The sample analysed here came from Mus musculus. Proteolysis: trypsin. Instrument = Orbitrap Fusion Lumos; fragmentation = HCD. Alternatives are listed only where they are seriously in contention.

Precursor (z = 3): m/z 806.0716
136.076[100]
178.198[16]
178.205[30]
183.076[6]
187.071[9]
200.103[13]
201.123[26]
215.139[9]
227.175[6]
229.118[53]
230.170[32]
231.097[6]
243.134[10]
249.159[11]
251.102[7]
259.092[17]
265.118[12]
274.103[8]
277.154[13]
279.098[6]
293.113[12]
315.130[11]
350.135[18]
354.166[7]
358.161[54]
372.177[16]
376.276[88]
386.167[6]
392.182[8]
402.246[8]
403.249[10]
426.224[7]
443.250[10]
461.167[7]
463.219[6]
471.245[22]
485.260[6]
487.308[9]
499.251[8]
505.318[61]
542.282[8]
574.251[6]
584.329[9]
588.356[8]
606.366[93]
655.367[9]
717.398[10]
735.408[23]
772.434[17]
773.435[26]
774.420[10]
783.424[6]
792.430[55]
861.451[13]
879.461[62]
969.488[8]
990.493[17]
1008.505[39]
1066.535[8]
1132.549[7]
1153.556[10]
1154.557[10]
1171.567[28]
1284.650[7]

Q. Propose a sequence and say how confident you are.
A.
1) VEEILAQADYLYESGETEK[TMT6plex] - confident, 99%

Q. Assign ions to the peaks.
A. 376.28 (y1), 505.32 (y2), 606.37 (y3), 735.41 (y4), 792.43 (y5), 879.46 (y6), 1008.51 (y7), 1171.57 (y8), 1284.65 (y9), 229.12 (b2), 358.16 (b3), 471.25 (b4), 584.33 (b5), 655.37 (b6), 783.42 (b7), 969.49 (b9), 1132.55 (b10), 487.31 (y2-H2O), 588.36 (y3-H2O), 717.40 (y4-H2O), 774.42 (y5-H2O), 861.45 (y6-H2O), 990.49 (y7-H2O), 1153.56 (y8-H2O), 201.12 (a2), 443.25 (a4), 187.07 (internal AD), 200.10 (internal AQ), 215.14 (internal EI-CO), 227.18 (internal IL), 231.10 (internal ET), 243.13 (internal EI), 249.16 (internal YL-CO), 251.10 (internal DY-CO), 259.09 (internal EE), 265.12 (internal YE-CO), 274.10 (internal ESG), 277.15 (internal YL), 279.10 (internal DY), 293.11 (internal YE), 315.13 (internal QAD), 350.14 (internal ADY), 354.17 (internal EEI-H2O), 372.18 (internal EEI), 386.17 (internal AQAD), 392.18 (internal DYL), 463.22 (internal ADYL), 485.26 (internal EEIL), 136.08 (immonium Y), 230.17 (whole tag), 1154.56 (y8-H2O M+1)

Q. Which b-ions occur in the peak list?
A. b2, b3, b4, b5, b6, b7, b9 and b10.